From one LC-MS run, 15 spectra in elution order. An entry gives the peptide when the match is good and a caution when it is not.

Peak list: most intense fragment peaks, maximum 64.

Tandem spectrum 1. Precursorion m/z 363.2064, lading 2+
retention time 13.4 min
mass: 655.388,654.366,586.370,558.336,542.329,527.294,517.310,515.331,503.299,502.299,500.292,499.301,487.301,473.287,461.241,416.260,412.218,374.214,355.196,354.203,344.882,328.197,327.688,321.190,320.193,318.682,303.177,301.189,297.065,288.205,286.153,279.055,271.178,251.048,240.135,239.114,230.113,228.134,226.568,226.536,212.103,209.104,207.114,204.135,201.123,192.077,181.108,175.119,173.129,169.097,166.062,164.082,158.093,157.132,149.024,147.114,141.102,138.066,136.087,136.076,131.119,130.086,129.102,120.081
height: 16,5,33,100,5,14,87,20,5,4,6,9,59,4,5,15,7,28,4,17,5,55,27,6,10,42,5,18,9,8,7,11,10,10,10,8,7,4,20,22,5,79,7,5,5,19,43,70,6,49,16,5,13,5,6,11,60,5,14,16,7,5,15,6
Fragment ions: -
Assignment: unidentified

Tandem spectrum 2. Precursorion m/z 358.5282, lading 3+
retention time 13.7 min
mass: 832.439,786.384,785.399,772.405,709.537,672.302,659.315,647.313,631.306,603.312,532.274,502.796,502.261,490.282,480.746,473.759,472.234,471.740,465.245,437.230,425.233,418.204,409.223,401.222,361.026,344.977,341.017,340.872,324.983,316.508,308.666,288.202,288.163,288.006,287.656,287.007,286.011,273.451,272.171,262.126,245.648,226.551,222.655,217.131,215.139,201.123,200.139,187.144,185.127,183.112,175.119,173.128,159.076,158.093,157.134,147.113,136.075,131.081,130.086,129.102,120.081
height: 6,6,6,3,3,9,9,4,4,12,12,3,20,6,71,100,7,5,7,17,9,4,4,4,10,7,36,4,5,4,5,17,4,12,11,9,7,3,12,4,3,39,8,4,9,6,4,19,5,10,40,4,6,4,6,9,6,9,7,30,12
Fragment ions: y1-NH3 158.093, a2 173.128, y1 175.119, b2-H2O 183.112, b2 201.123, y4²⁺ 287.656, y3 418.204, y7²⁺ 437.230, y8-H2O²⁺ 471.740, y8-NH3²⁺ 472.234, y8²⁺ 480.746, y5-NH3 672.302
Assignment: ISALDRNER
Confidence in the match: probable

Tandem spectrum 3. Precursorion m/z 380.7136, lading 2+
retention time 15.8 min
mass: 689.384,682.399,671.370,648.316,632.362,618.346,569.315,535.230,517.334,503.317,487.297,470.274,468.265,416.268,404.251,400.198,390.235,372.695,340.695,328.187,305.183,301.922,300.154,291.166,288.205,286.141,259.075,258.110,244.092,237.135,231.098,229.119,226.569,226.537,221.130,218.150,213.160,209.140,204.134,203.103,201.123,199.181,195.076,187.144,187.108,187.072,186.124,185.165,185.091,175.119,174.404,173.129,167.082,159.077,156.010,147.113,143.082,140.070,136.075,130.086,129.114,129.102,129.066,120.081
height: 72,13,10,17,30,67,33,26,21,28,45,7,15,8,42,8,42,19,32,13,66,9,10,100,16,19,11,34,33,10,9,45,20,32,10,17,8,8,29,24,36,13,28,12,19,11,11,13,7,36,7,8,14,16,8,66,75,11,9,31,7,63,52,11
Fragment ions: -
Assignment: none found
Some peaks fit a peptide that may have been co-isolated: AADLVSGK/2 at m/z 380.71, with b2 143.082, y1 147.113, y2 204.134, b3 258.110, y3 291.166, y4 390.235, y5 503.317, y6 618.346, y7 689.384

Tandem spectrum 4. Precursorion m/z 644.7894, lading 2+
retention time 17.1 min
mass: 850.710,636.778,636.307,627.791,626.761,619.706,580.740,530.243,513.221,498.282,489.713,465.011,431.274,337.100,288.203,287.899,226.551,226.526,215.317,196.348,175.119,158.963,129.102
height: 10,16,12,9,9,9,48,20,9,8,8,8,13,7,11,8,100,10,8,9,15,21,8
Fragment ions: -
Assignment: unidentified

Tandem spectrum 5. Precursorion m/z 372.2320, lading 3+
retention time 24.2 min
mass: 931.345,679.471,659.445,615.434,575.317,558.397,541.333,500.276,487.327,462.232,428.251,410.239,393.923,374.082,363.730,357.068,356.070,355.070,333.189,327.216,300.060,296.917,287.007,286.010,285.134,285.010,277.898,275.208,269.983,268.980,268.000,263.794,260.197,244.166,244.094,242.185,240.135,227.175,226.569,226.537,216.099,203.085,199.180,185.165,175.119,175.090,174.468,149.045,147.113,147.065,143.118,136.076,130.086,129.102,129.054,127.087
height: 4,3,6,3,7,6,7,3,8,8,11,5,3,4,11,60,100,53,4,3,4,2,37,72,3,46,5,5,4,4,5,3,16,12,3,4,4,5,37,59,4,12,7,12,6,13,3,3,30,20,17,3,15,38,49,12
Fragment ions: -
Assignment: none found

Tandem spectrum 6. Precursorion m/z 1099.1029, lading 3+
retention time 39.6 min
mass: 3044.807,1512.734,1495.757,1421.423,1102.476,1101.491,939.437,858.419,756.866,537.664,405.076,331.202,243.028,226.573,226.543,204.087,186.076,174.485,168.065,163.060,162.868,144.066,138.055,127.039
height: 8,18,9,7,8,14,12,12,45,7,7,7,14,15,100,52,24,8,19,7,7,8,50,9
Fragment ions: -
Assignment: no confident match

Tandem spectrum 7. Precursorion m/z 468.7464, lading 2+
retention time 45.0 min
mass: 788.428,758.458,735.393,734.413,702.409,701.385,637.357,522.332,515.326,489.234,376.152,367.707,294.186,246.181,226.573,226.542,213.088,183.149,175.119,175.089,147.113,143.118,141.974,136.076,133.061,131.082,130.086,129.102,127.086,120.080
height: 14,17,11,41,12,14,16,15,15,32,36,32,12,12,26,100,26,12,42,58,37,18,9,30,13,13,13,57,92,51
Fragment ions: y1-H2O 129.102, y1-NH3 130.086, immonium Y 136.076, y1 147.113, a2 175.089, y2 246.181, y6²⁺ 367.707, internal-PDY 376.152, internal-PDYL 489.234, y4 522.332, y5 637.357, y6 734.413
Assignment: AMPDYLVK
Confidence in the match: probable

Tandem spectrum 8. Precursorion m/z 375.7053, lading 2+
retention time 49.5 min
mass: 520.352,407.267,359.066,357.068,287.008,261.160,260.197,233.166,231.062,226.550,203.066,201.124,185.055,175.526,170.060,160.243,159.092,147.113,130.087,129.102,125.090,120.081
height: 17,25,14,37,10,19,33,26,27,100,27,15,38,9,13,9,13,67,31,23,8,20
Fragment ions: -
Assignment: none found

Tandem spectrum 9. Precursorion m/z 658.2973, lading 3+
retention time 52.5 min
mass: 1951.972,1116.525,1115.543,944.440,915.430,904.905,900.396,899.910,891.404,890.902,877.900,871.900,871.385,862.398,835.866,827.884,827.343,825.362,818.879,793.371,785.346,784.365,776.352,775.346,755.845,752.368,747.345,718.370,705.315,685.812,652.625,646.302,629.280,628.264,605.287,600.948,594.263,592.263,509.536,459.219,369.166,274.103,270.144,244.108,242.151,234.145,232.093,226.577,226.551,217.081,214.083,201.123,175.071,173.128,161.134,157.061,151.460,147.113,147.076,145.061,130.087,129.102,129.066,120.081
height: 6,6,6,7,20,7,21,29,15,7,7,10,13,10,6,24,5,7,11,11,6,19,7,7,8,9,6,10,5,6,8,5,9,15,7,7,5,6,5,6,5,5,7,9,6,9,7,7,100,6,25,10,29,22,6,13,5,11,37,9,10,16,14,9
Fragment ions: -
Assignment: unassigned

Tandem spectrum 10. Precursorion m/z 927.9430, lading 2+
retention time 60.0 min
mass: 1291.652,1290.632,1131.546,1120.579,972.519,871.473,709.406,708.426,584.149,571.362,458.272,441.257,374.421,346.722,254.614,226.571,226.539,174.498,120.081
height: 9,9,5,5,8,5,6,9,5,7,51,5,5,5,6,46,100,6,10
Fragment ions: immonium F 120.081, y4 458.272, y5 571.362, y6 708.426, y7 871.473, y8 972.519
Assignment: SDFNTGNFTYHIPVSR
Confidence in the match: probable

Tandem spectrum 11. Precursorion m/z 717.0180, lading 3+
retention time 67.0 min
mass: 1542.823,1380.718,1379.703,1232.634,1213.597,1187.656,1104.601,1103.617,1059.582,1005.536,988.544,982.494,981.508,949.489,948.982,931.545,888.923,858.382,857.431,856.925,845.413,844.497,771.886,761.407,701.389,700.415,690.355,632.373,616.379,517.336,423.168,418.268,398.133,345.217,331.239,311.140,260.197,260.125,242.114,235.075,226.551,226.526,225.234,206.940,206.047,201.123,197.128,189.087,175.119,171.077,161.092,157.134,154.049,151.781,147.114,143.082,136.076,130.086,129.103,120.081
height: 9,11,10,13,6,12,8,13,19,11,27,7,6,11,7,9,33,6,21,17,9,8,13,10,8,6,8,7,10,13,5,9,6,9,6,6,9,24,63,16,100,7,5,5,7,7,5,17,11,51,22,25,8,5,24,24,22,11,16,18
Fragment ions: immonium F 120.081, y1-H2O 129.103, y1-NH3 130.086, immonium Y 136.076, y1 147.114, a2 161.092, b2-H2O 171.077, b2 189.087, y4-NH3²⁺ 201.123, internal-SM[+15.9949] 235.075, b3-H2O 242.114, b3 260.125, y2 260.197, internal-YF 311.140, y3 331.239, y4 418.268, y5 517.336, y6 632.373, y12²⁺ 690.355, y7 761.407, y13²⁺ 771.886, y14²⁺ 845.413, y15-CH4SO²⁺ 856.925, y15-CH4SO²⁺ isotope 857.431, y15²⁺ 888.923, y11 1232.634, y12 1379.703, y12 isotope 1380.718
Assignment: STAISM[+15.9949]YFEVDKEDVSAIK
Confidence in the match: confident

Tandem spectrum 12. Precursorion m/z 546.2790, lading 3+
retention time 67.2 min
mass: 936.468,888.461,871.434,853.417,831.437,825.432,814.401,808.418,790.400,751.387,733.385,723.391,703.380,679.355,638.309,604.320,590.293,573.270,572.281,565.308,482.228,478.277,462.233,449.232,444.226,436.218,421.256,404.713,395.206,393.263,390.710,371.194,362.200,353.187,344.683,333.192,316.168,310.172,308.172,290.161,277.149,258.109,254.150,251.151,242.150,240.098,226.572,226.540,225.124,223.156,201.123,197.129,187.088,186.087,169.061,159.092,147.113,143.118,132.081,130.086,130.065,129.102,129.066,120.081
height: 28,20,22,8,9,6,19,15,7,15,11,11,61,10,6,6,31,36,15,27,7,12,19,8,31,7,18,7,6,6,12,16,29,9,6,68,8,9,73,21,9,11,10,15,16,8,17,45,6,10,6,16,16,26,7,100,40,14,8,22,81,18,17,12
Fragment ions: -
Assignment: not identified
Some peaks fit a peptide that may have been co-isolated: GIHIGSWGQLQEWK/3 at m/z 546.95, with y1 147.113, b3 308.172, y2 333.192, b4 421.256, y3 462.233, b5 478.277, b6 565.308, y4 590.293, y5 703.380, b7 751.387, y6 831.437, y7 888.461, b9 936.468

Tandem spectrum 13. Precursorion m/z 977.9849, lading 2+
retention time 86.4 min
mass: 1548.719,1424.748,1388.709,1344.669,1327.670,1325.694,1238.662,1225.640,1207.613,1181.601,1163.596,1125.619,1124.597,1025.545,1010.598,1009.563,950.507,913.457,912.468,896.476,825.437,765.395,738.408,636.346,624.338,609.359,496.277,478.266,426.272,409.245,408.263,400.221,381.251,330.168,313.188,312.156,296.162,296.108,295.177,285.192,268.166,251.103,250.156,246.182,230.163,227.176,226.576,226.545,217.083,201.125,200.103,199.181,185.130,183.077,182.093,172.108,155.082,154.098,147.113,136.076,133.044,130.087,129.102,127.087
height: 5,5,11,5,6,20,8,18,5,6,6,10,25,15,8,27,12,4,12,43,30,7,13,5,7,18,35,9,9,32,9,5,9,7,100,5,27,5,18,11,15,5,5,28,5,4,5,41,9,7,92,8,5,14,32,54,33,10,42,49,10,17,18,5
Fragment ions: y5 636.346, y6 765.395, y7 912.468, y8 1025.545, y9 1124.597, y10 1238.662, y11 1325.694, y12 1424.748
Assignment: GNGGSGTVSNVLFENFISR
Confidence in the match: probable

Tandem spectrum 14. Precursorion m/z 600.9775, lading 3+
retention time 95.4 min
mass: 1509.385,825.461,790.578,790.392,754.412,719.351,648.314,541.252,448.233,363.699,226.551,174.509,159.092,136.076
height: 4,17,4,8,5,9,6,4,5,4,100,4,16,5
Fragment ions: immonium W 159.092, y4 448.233, y6 648.314, y7 719.351, b7 754.412, y8 790.392, b8 825.461
Assignment: RADVLQAAWAAAEAAMR
Confidence in the match: probable

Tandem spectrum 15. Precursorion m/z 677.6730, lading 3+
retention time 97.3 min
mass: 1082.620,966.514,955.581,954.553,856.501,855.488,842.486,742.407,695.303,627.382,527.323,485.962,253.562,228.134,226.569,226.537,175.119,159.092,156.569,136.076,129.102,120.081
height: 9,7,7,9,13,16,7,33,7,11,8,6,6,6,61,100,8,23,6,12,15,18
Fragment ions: immonium F 120.081, y1 175.119, y5 627.382, y6 742.407, y7 855.488, y8 954.553, y9 1082.620
Assignment: DGVSEGEFQQVIDLELPR
Confidence in the match: probable

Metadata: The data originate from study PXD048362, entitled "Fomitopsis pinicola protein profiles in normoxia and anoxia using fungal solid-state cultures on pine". The material is from Fomitopsis pinicola. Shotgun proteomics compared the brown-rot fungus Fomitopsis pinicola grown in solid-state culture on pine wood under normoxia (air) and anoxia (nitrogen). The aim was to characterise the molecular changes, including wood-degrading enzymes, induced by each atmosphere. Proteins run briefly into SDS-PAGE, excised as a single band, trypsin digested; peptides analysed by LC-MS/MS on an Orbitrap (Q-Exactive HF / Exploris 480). Proteolysis was carried out with trypsin. The experiment used Orbitrap Exploris 480 as its mass spectrometer.